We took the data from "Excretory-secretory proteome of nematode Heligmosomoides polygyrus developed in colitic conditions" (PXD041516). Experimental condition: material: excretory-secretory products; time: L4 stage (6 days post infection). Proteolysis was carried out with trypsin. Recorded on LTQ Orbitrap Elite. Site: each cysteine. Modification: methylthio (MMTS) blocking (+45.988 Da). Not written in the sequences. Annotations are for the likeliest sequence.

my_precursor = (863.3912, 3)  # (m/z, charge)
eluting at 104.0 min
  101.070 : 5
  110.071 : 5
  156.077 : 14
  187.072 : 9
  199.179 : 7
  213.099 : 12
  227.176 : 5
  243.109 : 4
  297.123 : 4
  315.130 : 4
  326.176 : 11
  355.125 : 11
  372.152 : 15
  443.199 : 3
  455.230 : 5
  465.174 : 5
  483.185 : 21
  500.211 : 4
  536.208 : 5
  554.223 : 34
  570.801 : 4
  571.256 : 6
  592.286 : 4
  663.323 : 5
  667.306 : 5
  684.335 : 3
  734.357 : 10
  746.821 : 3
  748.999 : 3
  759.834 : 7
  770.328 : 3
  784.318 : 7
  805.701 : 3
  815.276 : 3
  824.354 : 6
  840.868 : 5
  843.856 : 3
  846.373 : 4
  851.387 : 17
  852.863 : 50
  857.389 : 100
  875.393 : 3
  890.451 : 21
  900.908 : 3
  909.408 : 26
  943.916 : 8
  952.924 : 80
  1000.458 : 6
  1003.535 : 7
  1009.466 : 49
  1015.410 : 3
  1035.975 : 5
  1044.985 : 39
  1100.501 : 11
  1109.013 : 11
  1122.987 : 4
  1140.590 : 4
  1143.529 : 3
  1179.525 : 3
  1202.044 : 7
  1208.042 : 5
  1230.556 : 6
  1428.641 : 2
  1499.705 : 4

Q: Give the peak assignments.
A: a(1) = 101.070; immonium H = 110.071; y(1) = 156.077; int. GE = 187.072; y(2) = 213.099; b(3) = 243.109; int. GEQ = 315.130; b(4)-17 = 355.125; b(4) = 372.152; y(4) = 455.230; b(5)-17 = 483.185; b(5) = 500.211; b(6)-17 = 554.223; y(11)(2+) = 570.801; y(5) = 592.286; y(6) = 663.323; b(7)-17 = 667.306; b(7) = 684.335; y(7) = 734.357; y(14)(2+) = 759.834; b(15)-18(2+) = 784.318; y(15)(2+) = 824.354; b(16)-18(2+) = 840.868; y(16)-18(2+) = 843.856; y(16)(2+) = 852.863; parent-18(3+) = 857.389; y(9) = 890.451; y(17)(2+) = 909.408; y(18)-18(2+) = 943.916; y(18)(2+) = 952.924; y(19)-18(2+) = 1000.458; y(10) = 1003.535; y(19)(2+) = 1009.466; y(20)-18(2+) = 1035.975; y(20)(2+) = 1044.985; y(21)-17(2+) = 1100.501; y(21)(2+) = 1109.013; b(22)-18(2+) = 1122.987; y(11) = 1140.590; b(23)-18(2+) = 1179.525; y(23)(2+) = 1202.044; b(24)-18(2+) = 1208.042; y(24)(2+) = 1230.556

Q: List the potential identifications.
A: QGGEQALSLGENCDHIGVAAHELGH (0.99)

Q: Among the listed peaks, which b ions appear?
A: b3, b4, b5 and b7.

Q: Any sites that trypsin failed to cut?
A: No missed sites.